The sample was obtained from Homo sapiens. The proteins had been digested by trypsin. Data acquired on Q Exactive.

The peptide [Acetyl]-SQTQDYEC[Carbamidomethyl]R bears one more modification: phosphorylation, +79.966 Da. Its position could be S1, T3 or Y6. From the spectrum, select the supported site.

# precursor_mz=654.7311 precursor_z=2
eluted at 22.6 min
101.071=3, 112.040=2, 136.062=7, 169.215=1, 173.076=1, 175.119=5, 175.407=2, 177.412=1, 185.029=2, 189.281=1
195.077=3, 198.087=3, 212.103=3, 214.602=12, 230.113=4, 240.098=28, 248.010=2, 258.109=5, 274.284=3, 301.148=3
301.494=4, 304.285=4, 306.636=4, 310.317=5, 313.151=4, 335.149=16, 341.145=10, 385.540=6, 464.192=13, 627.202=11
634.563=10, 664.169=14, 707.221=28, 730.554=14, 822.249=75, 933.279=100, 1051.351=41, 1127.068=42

Supporting ion data: y4 at 707.221 and y5 at 822.249. Fit: Y6, not T3. Looking at y4 at 707.221, y5 at 822.249 and y7 at 1051.351, the match is with Y6, not with S1. The site of modification is Y6; the peptide is [Acetyl]-SQTQDY[Phospho]EC[Carbamidomethyl]R.

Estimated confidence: almost certain
Explained peaks: 175.119 y1; 335.149 y2; 464.192 y3; 707.221 y4; 822.249 y5; 1051.351 y7; 258.109 b2; 933.279 y6-NH3; 240.098 b2-H2O; 341.145 b3-H2O; 230.113 a2; 101.071 immonium Q